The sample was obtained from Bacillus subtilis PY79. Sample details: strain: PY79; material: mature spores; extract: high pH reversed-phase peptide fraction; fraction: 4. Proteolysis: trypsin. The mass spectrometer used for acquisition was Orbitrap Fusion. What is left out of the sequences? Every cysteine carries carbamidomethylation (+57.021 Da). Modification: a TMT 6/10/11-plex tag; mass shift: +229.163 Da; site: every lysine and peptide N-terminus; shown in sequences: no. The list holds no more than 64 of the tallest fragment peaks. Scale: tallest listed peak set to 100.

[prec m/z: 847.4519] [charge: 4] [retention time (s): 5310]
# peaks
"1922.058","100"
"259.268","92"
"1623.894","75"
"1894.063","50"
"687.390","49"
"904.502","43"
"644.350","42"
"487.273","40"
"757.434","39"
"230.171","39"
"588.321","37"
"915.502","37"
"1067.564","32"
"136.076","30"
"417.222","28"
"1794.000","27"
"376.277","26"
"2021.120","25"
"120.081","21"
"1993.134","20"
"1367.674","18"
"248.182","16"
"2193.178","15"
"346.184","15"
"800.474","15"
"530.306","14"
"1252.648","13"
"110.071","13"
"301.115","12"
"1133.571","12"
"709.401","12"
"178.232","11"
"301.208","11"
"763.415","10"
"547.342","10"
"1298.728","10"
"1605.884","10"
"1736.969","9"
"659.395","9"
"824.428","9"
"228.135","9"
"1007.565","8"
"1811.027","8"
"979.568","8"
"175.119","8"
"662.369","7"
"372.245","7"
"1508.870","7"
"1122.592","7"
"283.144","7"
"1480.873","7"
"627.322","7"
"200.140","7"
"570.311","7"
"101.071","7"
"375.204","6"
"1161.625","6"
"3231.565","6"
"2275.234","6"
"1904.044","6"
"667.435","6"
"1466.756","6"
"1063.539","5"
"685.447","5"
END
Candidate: AADTVIN[Deamidated]GVARPIDIGQVNGQYFINIAGGGR
Confidence in the match: 0.99
Chemical formula: C146[13C]4H241N42[15N]O46; Explained intensity: 73%; Backbone bonds with an ion: 23 of 30; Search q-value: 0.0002; Organism: Bacillus subtilis; Precursor neutral mass: 3385.778 Da
Explained peaks: {"175.12": "y1", "346.18": "y4", "417.22": "y5", "530.31": "y6", "644.35": "y7", "757.43": "y8", "904.50": "y9", "1067.56": "y10", "1252.65": "y12", "301.21": "b1", "372.25": "b2", "487.27": "b3", "588.32": "b4", "687.39": "b5", "800.47": "b6", "915.50": "b7", "1298.73": "b11", "1508.87": "b13", "1623.89": "b14", "1736.97": "b15", "1794.00": "b16", "1922.06": "b17", "2021.12": "b18", "627.32": "y7-NH3", "570.31": "b4-H2O", "1605.88": "b14-H2O", "1904.04": "b17-H2O", "659.40": "a5", "1480.87": "a13", "1894.06": "a17", "1993.13": "a18", "200.14": "internal QV-CO", "228.14": "internal QV", "375.20": "internal FIN", "101.07": "immonium Q", "120.08": "immonium F", "136.08": "immonium Y", "230.17": "cleaved tag"}